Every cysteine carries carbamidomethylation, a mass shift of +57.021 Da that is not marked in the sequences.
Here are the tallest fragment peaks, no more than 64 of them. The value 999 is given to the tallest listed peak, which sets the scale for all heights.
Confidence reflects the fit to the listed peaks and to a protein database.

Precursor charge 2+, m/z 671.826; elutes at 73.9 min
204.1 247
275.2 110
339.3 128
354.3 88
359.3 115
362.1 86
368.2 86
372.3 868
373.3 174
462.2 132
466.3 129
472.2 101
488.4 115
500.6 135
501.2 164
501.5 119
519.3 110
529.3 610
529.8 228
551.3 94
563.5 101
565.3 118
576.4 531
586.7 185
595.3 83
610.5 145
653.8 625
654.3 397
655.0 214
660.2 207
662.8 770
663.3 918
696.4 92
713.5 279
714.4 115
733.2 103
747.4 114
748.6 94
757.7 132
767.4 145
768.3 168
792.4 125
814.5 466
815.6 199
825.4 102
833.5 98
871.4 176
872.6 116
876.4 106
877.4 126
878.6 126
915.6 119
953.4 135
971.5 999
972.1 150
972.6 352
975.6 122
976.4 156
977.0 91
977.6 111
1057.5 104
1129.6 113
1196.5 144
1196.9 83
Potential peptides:
1. GLDGWTHGFPAGK - 0.99
PTMs: none | Monoisotopic mass: 1341.6466 Da | Bond coverage: 9 of 12 | Protein match: Calreticulin (AB1Y20_008697, A0AB34IS83) | Species: Prymnesium parvum | Observed mass: 1341.637 Da | Stretches of unproven order: G1-D3, G4-W5
Peak annotations:
m/z 204.1: y2+
m/z 275.2: y3+
m/z 372.3: y4+
m/z 519.3: y5+
m/z 576.4: y6+
m/z 713.5: y7+
m/z 814.5: y8+
m/z 1057.5: y10+
m/z 529.3: b5+
m/z 767.4: b7+
m/z 971.5: b9+
m/z 1196.5: b12+
m/z 354.3: y4-H2O+
m/z 696.4: y7-NH3+
m/z 953.4: b9-H2O+
m/z 662.8: precursor-H2O++
m/z 373.3: y4+ isotope
m/z 714.4: y7+ isotope
m/z 815.6: y8+ isotope

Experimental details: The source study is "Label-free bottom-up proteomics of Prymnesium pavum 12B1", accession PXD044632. Organism of origin: Prymnesium parvum. Sample details: strain: 12B1; material: lyophilized cell pellet; extract: tryptic peptides (urea/SDS lysate). For digestion, trypsin was used. The measurements used Orbitrap Fusion as the mass spectrometer and CID for fragmentation. The fragment scans are low resolution (about ±0.5 m/z).